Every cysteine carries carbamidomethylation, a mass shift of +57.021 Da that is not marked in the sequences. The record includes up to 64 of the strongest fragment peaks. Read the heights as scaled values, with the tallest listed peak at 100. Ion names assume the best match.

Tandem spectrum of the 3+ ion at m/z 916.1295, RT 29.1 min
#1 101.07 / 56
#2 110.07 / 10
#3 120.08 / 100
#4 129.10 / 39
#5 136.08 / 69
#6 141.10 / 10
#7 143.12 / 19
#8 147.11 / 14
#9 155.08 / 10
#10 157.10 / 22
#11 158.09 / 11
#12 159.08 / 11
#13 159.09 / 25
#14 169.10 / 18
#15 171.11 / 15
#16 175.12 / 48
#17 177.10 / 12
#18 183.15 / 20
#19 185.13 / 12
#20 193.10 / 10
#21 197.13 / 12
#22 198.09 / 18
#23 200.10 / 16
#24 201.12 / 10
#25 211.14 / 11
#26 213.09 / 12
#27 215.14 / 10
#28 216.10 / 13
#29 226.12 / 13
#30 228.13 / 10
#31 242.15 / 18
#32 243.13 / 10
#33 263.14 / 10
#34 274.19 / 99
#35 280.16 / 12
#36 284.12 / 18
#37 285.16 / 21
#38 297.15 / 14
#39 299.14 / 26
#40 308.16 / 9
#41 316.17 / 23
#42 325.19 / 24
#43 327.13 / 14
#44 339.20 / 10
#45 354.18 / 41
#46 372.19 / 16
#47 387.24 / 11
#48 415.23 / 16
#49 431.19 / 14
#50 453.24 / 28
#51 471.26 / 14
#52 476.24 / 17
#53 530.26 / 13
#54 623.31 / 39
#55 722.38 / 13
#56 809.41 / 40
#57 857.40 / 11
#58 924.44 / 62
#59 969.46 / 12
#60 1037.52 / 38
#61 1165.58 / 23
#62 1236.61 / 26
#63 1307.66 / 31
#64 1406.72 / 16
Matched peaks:
imm. Q	101.07
imm. F	120.08
a2	129.10
imm. Y	136.08
int. PA-28	141.10
int. VA-28	143.12
b2	157.10
y1-17	158.09
int. PA	169.10
int. VA	171.11
y1	175.12
int. QS-18	198.09
int. AQ	200.10
int. DP	213.09
int. QS	216.10
int. VQ	228.13
int. QL	242.15
int. VY	263.14
y2	274.19
int. DPA	284.12
b3	285.16
int. YY-28	299.14
int. YY	327.13
b4-18	354.18
b4	372.19
int. PAFV	415.23
int. DPAF	431.19
b5-18	453.24
b5	471.26
y4	476.24
y5	623.31
y6	722.38
y7	809.41
y8	924.44
y9	1037.52
y10	1165.58
y11	1236.61
y12	1307.66
y13	1406.72
ID: GVQSVYYIDPAFVAAQLDSVFSDVR - 99%
Modifications: none; Molecular formula: C126H188N30O39; Calculated monoisotopic mass: 2745.3650 Da; Matched intensity: 77%; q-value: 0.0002; Measured neutral mass: 2745.367 Da; Order not shown by the fragments: G1-V2, Y6-F12, S22-D23

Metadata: The digestion used trypsin. Fragmentation by HCD; spectra measured on Q Exactive HF.